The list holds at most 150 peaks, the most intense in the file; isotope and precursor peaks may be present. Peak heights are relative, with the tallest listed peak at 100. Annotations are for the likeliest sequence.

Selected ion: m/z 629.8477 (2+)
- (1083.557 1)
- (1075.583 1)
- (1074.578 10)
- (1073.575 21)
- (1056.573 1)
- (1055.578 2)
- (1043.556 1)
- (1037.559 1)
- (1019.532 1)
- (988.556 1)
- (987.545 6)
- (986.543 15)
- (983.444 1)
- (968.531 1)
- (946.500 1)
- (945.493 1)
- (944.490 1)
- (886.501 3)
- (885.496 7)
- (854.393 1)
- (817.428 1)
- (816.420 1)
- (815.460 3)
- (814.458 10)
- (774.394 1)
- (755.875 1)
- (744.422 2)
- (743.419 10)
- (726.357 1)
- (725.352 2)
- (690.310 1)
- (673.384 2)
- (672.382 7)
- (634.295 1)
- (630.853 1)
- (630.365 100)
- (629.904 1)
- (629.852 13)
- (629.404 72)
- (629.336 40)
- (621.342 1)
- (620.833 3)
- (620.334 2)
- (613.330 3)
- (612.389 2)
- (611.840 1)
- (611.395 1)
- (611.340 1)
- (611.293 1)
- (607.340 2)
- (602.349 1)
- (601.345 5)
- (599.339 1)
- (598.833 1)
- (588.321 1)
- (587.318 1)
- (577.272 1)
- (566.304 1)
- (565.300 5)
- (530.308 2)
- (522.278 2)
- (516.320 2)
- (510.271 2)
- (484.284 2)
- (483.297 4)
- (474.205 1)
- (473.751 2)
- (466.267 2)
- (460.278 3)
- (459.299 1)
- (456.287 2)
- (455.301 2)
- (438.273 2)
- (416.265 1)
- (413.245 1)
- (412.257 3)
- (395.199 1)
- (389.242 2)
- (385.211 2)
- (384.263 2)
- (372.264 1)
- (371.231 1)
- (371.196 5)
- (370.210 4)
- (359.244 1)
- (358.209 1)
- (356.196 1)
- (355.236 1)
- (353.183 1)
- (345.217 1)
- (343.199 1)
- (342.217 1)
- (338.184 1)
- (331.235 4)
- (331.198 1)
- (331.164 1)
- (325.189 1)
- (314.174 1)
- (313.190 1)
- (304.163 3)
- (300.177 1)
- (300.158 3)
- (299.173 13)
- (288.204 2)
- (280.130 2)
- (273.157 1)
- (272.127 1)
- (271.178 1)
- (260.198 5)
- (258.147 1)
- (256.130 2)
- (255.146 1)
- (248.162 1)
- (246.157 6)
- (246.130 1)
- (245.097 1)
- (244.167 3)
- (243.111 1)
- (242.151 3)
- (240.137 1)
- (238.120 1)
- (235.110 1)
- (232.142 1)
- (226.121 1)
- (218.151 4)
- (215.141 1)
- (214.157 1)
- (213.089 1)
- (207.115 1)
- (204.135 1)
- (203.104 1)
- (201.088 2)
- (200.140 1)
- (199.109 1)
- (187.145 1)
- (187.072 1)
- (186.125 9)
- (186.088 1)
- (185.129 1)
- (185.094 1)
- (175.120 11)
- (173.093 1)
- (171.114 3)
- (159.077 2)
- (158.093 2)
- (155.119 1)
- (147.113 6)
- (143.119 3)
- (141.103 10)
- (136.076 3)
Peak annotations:
158.093 → y_1-NH3
175.120 → y_1
186.088 → int(AGG)
186.125 → b_1
242.151 → int(GAL)
243.111 → int(AGGG)
255.146 → b_2-H2O
256.130 → b_2-NH3
271.178 → y_2-NH3
273.157 → b_2
288.204 → y_2
299.173 → int(GGAL)
300.177 → int(GGAL) M+1
331.164 → int(STAA)
342.217 → y_3-NH3
356.196 → b_3-H2O
359.244 → y_3
416.265 → y_4
530.308 → y_6
587.318 → b_6
588.321 → b_6 M+1
601.345 → y_7
602.349 → y_7 M+1
629.852 → precursor²⁺
672.382 → y_8
673.384 → y_8 M+1
743.419 → y_9
744.422 → y_9 M+1
814.458 → y_10
815.460 → y_10 M+1
885.496 → y_11
886.501 → y_11 M+1
968.531 → y_12-H2O
986.543 → y_12
987.545 → y_12 M+1
988.556 → y_12 M+2
1073.575 → y_13
1074.578 → y_13 M+1
1075.583 → y_13 M+2
Matches:
1) [Carbamidomethyl]-KSTAAAAAGGGALR - 65%
2) K[Carbamidomethyl]STAAAAAGGGALR - 25%

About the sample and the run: Protease used: trypsin. Recorded with HCD fragmentation (instrument: Orbitrap Fusion).